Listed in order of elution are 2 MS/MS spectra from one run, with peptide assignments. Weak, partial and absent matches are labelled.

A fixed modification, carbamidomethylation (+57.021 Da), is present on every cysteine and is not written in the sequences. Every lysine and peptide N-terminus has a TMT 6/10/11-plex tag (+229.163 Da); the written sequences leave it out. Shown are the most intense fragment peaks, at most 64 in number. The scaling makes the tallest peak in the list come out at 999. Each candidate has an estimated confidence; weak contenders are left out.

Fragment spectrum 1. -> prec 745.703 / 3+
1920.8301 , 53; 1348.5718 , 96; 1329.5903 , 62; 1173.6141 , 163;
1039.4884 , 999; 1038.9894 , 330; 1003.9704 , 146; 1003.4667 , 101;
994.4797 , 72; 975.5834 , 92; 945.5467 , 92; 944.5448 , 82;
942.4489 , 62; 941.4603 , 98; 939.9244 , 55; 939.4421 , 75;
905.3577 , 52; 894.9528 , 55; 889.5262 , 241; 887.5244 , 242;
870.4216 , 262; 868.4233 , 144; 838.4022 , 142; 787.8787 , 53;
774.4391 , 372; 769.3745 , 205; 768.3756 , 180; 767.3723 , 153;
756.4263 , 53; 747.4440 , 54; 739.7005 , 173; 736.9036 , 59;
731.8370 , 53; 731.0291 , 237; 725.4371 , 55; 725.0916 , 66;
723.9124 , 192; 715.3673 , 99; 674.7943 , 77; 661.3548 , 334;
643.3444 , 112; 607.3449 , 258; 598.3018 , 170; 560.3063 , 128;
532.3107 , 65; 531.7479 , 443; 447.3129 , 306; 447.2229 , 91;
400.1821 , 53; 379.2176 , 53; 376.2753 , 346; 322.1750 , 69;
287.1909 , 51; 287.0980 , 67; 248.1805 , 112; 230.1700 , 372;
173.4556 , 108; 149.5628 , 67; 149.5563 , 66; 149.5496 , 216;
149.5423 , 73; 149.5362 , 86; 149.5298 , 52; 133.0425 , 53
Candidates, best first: not identified

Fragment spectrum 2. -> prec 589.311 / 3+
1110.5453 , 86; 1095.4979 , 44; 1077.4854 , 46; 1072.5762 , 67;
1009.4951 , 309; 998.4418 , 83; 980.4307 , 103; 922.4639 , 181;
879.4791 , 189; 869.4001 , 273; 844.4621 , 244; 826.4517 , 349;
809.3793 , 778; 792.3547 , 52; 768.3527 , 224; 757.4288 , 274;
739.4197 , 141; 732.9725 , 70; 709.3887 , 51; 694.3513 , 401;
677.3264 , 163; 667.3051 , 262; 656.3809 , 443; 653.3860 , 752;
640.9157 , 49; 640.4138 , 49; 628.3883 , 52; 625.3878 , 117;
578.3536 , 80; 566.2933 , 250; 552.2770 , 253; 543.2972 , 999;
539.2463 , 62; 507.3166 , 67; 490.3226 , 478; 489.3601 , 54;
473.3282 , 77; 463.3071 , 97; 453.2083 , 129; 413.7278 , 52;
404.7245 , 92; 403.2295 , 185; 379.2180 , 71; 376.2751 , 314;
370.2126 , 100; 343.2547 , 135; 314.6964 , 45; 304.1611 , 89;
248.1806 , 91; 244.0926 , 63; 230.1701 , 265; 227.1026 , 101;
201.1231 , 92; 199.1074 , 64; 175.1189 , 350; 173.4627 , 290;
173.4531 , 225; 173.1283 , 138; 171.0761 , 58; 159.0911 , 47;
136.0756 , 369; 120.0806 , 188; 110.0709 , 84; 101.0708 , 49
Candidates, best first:
  PTDITSLDQYVER (confidence 99%)
Monoisotopic mass: 1764.9097 Da
Matched peaks: 175.1189 (y1) | 304.1611 (y2) | 403.2295 (y3) | 566.2933 (y4) | 694.3513 (y5) | 809.3793 (y6) | 922.4639 (y7) | 1009.4951 (y8) | 1110.5453 (y9) | 543.2972 (b3) | 656.3809 (b4) | 757.4288 (b5) | 844.4621 (b6) | 1072.5762 (b8) | 677.3264 (y5-NH3) | 792.3547 (y6-NH3) | 739.4197 (b5-H2O) | 826.4517 (b6-H2O) | 628.3883 (a4) | 173.1283 (internal-SL-CO) | 201.1231 (internal-SL) | 244.0926 (internal-DQ) | 101.0708 (imm Q) | 136.0756 (imm Y) | 230.1701 (intact tag)

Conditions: The sample under study is from Homo sapiens. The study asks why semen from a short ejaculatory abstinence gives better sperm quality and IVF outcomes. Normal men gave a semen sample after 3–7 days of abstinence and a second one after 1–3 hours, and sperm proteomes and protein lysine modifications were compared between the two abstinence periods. Experimental condition: material: sperm from semen; clinical group: normal. Digestion protease: trypsin. Spectra were recorded on Orbitrap Fusion using HCD fragmentation.